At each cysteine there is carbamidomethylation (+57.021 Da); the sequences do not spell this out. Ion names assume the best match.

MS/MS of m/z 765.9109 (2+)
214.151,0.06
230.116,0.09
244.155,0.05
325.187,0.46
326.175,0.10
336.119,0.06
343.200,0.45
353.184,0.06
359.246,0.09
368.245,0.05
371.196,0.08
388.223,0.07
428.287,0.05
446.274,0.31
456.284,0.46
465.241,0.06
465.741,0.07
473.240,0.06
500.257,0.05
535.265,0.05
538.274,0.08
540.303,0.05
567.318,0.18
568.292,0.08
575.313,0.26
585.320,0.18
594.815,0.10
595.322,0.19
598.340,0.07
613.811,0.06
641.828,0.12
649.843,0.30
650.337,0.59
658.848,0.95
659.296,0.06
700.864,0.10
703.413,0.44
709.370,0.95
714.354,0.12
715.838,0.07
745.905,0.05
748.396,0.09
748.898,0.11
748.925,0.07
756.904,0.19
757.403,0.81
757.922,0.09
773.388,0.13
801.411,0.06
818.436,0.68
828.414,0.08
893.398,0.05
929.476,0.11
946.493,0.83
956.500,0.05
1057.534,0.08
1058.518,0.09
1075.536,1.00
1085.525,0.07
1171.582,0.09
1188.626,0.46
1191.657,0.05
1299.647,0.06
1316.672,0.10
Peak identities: {"359.246": "y3 +AIR", "446.274": "y4 +S", "575.313": "y5 +E", "703.413": "y6 +K", "818.436": "y7 +D", "946.493": "y8 +Q", "1075.536": "y9 +E", "538.274": "y9++", "1188.626": "y10 +L", "594.815": "y10++", "1316.672": "y11 +Q", "658.848": "y11++", "709.370": "y12++ +T", "343.200": "b3 +LTQ", "456.284": "b4 +L", "585.320": "b5 +E", "828.414": "b7 +QD", "956.500": "b8 +K", "801.411": "y7-NH3", "929.476": "y8-NH3", "465.241": "y8-NH3++", "1057.534": "y9-H2O", "1058.518": "y9-NH3", "1171.582": "y10-NH3", "1299.647": "y11-NH3", "649.843": "y11-H2O++", "650.337": "y11-NH3++", "700.864": "y12-NH3++", "325.187": "b3-H2O", "326.175": "b3-NH3", "567.318": "b5-H2O", "568.292": "b5-NH3", "613.811": "b11-NH3++", "428.287": "a4", "756.904": "prec-H2O++", "757.403": "prec-NH3++", "230.116": "TQ internal", "353.184": "QLE-H2O internal", "371.196": "QLE internal"}
Proposed peptide: LTQLEQDKESAIR 0.99
Modifications: none
Chemical formula: C64H111N19O24
Bonds covered: 10 of 12
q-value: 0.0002

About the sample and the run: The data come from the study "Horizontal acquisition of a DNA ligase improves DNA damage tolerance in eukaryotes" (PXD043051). Sample organism: Adineta vaga. Sample details: material: whole animal soluble protein extract. Protease for the digest: trypsin. These spectra were measured on timsTOF Pro.